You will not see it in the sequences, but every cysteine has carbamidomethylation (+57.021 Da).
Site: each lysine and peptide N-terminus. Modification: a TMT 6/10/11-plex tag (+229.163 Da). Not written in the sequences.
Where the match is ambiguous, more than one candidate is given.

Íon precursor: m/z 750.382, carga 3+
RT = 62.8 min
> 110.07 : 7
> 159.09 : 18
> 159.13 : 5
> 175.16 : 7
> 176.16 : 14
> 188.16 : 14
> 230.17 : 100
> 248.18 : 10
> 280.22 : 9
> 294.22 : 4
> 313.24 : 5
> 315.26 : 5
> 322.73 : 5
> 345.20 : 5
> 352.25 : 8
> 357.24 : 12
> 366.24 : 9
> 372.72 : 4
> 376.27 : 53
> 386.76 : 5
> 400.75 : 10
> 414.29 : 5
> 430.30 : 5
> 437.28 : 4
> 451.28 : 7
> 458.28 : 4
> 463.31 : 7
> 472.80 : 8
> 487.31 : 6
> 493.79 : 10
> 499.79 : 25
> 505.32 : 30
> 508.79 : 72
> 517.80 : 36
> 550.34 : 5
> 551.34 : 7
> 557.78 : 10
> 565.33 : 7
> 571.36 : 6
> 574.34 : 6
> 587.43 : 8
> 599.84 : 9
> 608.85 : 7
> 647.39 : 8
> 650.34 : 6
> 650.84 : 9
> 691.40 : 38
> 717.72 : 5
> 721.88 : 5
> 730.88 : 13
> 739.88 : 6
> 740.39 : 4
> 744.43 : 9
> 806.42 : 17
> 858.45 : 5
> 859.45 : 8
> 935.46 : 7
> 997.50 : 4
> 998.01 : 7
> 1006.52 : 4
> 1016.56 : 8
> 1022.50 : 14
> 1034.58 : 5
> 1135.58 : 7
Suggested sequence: KGS[Phospho]STDISEDWEK
Match probability: 50%
Next best: KGSS[Phospho]TDISEDWEK (40%)
Too few site-determining ions to place the modification firmly.
Source protein: BSD domain-containing protein 1 (BSDC1, Q9NW68)
Position in protein: 385-397
Marked peaks under the best match: 159.09 Imm-W | 230.17 whole tag | 294.22 b1++ | 322.73 b2++ | 357.24 b3-H3PO4++ | 376.27 y1 | 400.75 b4-H3PO4++ | 451.28 b5-H3PO4++ | 487.31 y2-H2O | 505.32 y2 | 508.79 b6-H3PO4++ | 557.78 b6++ | 565.33 b7-H3PO4++ | 587.43 b1 | 608.85 b8-H3PO4++ | 691.40 y3 | 717.72 parent-H3PO4+++ | 730.88 b10-H3PO4++ | 806.42 y4 | 935.46 y5 | 1022.50 y6 | 1135.58 y7

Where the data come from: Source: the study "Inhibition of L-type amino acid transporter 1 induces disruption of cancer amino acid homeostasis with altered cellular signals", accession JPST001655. The sample originates from Homo sapiens. Recorded for this sample: material: biliary tract cancer cells; strain: KKU-213; time: 30 min; extract: Fe(III)-IMAC phosphopeptide enrichment. The peptides come from proteins digested with trypsin. Note that the instrument was Q Exactive.